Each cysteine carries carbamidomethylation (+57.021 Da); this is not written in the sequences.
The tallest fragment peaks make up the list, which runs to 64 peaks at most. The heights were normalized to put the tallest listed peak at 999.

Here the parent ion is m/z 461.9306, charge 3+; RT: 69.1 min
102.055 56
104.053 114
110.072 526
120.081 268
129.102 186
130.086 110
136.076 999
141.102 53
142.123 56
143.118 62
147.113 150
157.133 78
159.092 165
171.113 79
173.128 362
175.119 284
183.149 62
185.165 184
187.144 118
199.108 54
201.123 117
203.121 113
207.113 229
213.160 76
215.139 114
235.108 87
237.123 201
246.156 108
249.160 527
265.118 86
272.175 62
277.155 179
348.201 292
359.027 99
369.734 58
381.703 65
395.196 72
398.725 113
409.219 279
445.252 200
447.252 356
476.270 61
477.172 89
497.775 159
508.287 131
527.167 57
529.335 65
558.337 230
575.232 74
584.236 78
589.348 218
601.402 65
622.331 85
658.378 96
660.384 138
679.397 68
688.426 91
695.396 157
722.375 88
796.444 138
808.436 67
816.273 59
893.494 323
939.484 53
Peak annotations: H immonium (110.072), Y immonium (136.076), int TP-CO (171.113), y1 (175.119), int IT-CO (187.144), int TP (199.108), int IT (215.139), y2 (246.156), a2 (249.160), b2 (277.155), y6²⁺ (348.201), y7²⁺ (398.725), y4 (445.252), y8²⁺ (447.252), y9²⁺ (497.775), y5 (558.337), y6 (695.396), y7 (796.444), b7-H2O (808.436), y8 (893.494)
Likeliest peptide: LYITPTHIQAAR
Chance of being right: 0.99
Modifications: none | Error: +2.1 ppm | Intensity explained: 50% | Bond coverage: 9 of 11 | Taxon: Mus musculus | Precursor neutral mass: 1382.770 Da | Cleavage: one end was not made by the enzyme | Order taken from the database: L1-Y2, Q9-A10

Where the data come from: The origin of the sample is Mus musculus. The sample: genotype: wild type. Digestion protease: trypsin. Mass spectrometer Q Exactive Plus, fragmentation HCD.